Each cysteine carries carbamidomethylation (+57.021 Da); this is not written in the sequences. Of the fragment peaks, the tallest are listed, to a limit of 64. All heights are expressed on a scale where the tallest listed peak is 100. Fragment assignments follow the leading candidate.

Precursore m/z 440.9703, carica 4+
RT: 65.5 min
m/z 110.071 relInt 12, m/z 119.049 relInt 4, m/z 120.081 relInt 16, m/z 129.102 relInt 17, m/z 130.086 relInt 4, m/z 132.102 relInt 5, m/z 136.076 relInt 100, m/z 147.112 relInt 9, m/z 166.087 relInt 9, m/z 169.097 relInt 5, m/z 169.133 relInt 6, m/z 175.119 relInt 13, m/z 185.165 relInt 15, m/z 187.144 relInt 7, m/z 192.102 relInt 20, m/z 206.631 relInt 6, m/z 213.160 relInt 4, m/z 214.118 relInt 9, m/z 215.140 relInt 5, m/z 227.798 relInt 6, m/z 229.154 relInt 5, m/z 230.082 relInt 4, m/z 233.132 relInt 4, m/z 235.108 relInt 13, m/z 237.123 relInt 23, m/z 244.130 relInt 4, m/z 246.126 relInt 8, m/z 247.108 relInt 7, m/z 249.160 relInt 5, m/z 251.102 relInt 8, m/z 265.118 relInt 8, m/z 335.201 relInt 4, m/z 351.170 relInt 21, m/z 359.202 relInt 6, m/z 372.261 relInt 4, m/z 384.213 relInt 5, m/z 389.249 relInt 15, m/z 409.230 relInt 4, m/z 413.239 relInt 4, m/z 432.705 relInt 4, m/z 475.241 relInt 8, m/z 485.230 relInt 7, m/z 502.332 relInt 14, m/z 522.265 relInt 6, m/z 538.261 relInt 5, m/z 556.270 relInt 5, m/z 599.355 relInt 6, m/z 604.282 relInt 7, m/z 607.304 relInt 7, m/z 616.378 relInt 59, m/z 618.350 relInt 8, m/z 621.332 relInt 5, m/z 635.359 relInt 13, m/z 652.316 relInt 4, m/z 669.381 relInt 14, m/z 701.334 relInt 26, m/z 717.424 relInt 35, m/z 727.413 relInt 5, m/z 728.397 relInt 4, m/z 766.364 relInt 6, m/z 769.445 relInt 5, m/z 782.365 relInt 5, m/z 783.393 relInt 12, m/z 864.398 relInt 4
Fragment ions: 175.119 -> y1 +R, 475.241 -> y3 +HY, 604.282 -> y4 +E, 701.334 -> y5 +P, 351.170 -> y5²⁺, 864.398 -> y6 +Y, 432.705 -> y6²⁺, 244.130 -> b2 +KD, 766.364 -> b7-H2O, 110.071 -> imm H, 136.076 -> imm Y
Peptide: KDPVNETLYPEHYR
Probability: 90%
Formula: C79H117N21O25; Calculated mass: 1759.8529 Da; Intensity explained: 29%; Bonds covered: 6 of 13; Source protein: DNA (cytosine-5)-methyltransferase 1 (Dnmt1, P13864); Order not fixed by the main ion series: K1-D2, P3-L8, H12-Y13
Likely interfering peptide: YTNLTLR, charge 2, m/z 440.75; its peaks: 265.118 -> b2, 389.249 -> y3, 502.332 -> y4, 616.378 -> y5, 717.424 -> y6

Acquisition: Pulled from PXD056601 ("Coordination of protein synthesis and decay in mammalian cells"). The sample originates from Mus musculus. Digestion of the proteins employed trypsin. Instrument: Orbitrap Exploris 480 (fragmentation by HCD).